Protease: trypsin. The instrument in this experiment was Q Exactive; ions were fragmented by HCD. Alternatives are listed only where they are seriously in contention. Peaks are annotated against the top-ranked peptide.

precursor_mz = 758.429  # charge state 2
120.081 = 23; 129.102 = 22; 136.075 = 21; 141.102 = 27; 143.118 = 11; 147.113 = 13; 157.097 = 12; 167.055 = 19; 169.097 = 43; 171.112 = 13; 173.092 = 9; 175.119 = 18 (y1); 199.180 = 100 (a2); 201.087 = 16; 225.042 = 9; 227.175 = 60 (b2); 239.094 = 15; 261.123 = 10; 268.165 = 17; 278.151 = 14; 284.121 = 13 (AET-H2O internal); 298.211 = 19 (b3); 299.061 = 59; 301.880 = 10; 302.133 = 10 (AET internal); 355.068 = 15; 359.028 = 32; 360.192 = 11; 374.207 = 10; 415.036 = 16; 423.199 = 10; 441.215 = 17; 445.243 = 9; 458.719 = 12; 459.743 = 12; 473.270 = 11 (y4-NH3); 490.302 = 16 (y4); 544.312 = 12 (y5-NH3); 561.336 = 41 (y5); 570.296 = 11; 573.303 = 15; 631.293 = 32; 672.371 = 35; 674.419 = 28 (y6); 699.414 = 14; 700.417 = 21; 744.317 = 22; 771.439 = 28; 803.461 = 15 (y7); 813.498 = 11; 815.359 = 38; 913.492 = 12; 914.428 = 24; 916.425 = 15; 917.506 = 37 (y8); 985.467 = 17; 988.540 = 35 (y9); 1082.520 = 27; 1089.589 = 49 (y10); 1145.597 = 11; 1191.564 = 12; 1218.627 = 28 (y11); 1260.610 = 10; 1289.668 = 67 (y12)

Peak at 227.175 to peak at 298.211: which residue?
Observed 71.036, residue mass 71.037, matched to alanine (A).

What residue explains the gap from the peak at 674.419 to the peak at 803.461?
The distance between the peaks is 129.042, which fits the residue mass of glutamate (E), 129.043.

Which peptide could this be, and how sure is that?
LIAETANEIATLTR - 90%

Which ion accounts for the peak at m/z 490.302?
The signal at m/z 490.302 corresponds to y4, namely the last 4 residues (TLTR), charge 1+.

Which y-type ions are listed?
y1, y4, y5, y6, y7, y8, y9, y10, y11 and y12.